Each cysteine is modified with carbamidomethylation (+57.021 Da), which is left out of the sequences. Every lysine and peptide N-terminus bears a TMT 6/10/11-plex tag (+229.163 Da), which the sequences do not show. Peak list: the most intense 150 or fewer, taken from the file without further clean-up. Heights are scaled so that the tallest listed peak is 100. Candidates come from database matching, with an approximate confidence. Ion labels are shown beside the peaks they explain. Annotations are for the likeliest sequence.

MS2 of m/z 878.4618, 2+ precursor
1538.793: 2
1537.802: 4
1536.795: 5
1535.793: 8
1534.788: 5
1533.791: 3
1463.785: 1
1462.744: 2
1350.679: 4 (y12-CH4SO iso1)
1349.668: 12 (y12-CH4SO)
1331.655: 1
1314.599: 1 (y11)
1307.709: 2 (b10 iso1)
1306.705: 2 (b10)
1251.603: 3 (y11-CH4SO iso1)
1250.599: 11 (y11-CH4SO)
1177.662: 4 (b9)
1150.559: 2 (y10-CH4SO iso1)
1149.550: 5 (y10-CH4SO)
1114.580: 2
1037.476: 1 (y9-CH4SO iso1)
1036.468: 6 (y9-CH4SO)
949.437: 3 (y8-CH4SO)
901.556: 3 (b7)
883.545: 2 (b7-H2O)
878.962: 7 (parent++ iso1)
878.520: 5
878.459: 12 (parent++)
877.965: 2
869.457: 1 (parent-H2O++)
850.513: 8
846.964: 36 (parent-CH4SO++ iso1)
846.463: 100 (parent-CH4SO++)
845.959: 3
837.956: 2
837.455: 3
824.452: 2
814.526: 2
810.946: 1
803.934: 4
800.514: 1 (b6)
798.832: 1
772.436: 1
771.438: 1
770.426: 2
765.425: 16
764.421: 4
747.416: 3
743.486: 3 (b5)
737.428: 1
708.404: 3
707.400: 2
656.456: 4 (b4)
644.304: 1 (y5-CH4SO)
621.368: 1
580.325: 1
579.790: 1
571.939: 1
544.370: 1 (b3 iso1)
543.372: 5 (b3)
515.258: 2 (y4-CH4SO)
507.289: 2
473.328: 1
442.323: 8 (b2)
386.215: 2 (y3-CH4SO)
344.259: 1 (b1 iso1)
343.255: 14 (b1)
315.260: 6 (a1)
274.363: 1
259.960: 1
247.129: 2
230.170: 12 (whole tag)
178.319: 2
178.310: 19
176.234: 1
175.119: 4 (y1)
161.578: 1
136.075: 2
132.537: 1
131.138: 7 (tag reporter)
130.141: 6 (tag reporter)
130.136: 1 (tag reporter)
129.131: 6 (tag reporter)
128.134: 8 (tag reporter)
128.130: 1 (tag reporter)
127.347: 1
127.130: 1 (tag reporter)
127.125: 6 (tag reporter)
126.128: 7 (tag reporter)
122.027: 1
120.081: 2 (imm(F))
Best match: LVTLSGTFEEQM[Oxidation]R
Estimated probability: 99%
Chemical formula: C73[13C]4H127N18[15N]O25S; Monoisotopic mass: 1754.9076 Da; Error: +0.8 ppm; Share of listed intensity explained: 70%; Bond coverage: 10 of 12; Observed mass: 1754.909 Da; Order not fixed by the main ion series: F8-E9, Q11-M12

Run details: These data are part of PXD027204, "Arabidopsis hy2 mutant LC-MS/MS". The sample originates from Arabidopsis thaliana. Sample details: strain: Col-4; material: seedlings; genotype: wild type; medium: half-strength Murashige and Skoog, 1% sucrose, agar; fraction: 5. The protein sample was treated with trypsin for digestion. MS/MS on Orbitrap Fusion Lumos, fragmentation by HCD.